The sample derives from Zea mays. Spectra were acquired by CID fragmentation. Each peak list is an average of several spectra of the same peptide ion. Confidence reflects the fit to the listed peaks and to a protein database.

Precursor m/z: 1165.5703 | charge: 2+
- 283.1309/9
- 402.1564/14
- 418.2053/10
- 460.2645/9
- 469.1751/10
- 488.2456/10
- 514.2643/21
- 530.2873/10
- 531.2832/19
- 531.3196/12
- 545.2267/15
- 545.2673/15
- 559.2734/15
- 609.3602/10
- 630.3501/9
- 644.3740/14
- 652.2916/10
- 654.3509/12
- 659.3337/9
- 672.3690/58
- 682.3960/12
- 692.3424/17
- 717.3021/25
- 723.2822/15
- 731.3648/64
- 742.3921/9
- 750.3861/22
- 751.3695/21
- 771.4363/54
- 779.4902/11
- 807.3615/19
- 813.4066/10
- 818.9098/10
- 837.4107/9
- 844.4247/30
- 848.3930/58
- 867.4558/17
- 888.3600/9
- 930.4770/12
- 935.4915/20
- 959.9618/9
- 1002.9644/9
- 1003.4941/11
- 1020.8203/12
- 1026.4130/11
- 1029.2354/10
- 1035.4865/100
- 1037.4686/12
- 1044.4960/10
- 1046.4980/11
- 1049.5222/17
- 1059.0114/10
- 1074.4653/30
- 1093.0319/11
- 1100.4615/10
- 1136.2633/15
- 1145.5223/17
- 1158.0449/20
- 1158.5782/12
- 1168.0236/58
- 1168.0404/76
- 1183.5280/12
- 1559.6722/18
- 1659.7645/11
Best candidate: GAM(ox)GILLVYDVTDESSFNNIR 90%
Formula: C101H160N26O35S | Calculated monoisotopic mass: 2329.1260 Da | Explained intensity: 16%
Marked peaks: a7 644.3740 | b7-H2O 654.3509 | b7 672.3690 | y6 750.3861 | b8 771.4363 | y7 837.4107 | b10 1049.5222 | y13 1559.6722